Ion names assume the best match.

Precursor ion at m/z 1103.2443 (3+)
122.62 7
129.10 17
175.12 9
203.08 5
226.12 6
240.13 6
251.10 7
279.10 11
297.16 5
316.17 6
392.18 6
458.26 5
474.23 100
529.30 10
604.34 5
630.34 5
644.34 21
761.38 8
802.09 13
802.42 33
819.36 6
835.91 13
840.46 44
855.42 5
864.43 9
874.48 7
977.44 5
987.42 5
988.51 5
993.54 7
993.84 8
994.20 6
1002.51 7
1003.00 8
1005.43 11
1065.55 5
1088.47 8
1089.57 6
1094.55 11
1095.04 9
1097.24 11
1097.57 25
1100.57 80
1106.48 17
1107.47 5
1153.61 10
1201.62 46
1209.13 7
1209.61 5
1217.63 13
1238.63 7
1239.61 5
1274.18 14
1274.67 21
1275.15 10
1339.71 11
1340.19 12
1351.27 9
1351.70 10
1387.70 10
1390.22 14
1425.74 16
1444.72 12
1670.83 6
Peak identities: 129.10 y1-18; 458.26 b4; 529.30 b5; 630.34 b6; 761.38 b7; 874.48 b8; 1002.51 b9; 1065.55 y28^3; 1097.24 p-18^3; 1097.57 p-17^3; 1153.61 y20^2; 1209.13 y21-17^2; 1217.63 y21^2; 1274.18 y22^2; 1339.71 y23^2; 1390.22 y24^2; 1425.74 y25^2
Assignment: ISEKATMLQETTGELVFEVDRDANKIEIK (prob. 0.60)
Precursor neutral mass: 3306.711 Da
Further peaks fit a co-eluting peptide: DYLSGPEGWTPYPVGIPSDR, 2+, precursor 1103.52. Ions: 175.12 y1; 279.10 b2; 392.18 b3; 474.23 y4; 644.34 y6; 819.36 b8; 840.46 y8; 1005.43 b9; 1100.57 y10; 1106.48 b10; 1201.62 y11; 1387.70 y12; 1444.72 y13; 1670.83 y15

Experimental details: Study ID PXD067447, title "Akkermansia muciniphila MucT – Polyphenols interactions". The biological source of the sample is Akkermansia muciniphila ATCC BAA-835. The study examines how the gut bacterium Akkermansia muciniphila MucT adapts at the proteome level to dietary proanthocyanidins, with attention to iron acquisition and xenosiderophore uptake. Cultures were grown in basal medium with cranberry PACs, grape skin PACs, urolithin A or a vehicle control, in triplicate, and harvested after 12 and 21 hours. Conditions of this sample: strain: MucT (ATCC BAA-835); material: cells; medium: basal medium; treatment: vehicle control; time: 21 h. Peptides were produced with trypsin as the protease. The instrument was Orbitrap Exploris 480, and the fragmentation method was HCD.